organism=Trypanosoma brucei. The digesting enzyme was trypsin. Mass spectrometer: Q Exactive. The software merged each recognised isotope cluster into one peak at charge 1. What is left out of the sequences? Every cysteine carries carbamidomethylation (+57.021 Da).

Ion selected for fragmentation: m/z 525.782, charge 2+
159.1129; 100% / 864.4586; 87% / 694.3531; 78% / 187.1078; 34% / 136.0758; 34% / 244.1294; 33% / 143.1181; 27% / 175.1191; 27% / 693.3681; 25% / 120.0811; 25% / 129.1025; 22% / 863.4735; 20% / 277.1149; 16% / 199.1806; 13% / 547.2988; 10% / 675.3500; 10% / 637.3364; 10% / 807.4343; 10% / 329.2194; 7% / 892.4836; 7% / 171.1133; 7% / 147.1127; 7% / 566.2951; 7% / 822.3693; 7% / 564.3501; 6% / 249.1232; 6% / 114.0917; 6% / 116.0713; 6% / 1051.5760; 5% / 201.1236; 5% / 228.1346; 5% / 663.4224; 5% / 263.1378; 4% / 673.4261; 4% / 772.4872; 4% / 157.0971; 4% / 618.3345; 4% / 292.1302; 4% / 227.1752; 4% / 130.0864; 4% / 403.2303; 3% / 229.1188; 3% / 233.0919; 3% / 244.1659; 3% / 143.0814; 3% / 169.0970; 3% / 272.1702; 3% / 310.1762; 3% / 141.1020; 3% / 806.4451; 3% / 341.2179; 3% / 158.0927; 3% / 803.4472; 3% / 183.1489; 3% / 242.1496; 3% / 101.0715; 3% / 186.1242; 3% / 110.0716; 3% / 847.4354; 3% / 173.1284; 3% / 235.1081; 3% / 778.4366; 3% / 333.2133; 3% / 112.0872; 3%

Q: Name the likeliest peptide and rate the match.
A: SVGIGAYLN[Deamidated]R
Probability: 98%

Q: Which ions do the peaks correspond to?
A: a2 159.1129 | y8 864.4586 | y6 694.3531 | b2 187.1078 | immonium Y 136.0758 | b3 244.1294 | int. GI-CO 143.1181 | y1 175.1191 | int. VG-CO 129.1025 | y5 637.3364 | y7 807.4343 | int. GI 171.1133 | y4 566.2951 | int. LN[Deamidated]-CO 201.1236 | int. GIG 228.1346 | int. VG 157.0971 | int. GAY 292.1302 | y3 403.2303 | int. LN[Deamidated] 229.1188 | b2-H2O 169.0970 | y1-NH3 158.0927 | int. IGA 242.1496 | y8-NH3 847.4354 | int. AY 235.1081 | immonium R-NH3 112.0872

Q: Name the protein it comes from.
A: Acetyl-CoA carboxylase, putative (Tb08.10K10.720, Q57YR7), residues 1677 to 1686.

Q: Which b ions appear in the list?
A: b2 and b3.